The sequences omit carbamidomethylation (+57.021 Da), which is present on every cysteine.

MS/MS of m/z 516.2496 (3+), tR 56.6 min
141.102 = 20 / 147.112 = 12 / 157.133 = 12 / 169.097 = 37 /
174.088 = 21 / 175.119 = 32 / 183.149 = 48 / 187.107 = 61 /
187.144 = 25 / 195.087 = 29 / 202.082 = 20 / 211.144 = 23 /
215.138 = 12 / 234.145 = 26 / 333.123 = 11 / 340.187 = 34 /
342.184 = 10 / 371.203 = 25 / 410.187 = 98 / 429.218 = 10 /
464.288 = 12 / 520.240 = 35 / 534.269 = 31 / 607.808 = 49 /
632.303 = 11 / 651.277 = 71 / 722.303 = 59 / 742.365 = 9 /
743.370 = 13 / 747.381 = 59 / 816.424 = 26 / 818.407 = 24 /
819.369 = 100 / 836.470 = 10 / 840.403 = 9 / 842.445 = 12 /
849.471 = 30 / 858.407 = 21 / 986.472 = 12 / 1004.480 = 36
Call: NSMPLEQGGVYHSK
Confidence: 0.99
Calculated mass: 1545.7246 Da
Precursor error: +1.5 ppm
Bonds covered: 8 of 13
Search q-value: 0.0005
Protein match: Phosphodiesterase (B9G79_06705, A0A1Z3N724)
Protein positions: 152-165
Organism: Bdellovibrio bacteriovorus
Precursor neutral mass: 1545.727 Da
Assigned peaks: y(1) +K at 147.112 | y(2) +S at 234.145 | y(3) +H at 371.203 | y(4) +Y at 534.269 | y(7) +GGV at 747.381 | y(9) +EQ at 1004.480 | y(11)²⁺ +PL at 607.808 | b(2) +NS at 202.082 | b(3) +M at 333.123 | y(8)-NH3 at 858.407 | y(8)-H2O²⁺ at 429.218 | y(9)-H2O at 986.472 | a(2) at 174.088 | int PLE at 340.187 | int MPL at 342.184

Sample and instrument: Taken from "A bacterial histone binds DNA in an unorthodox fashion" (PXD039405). For digestion, trypsin was used. Fragmentation type: HCD.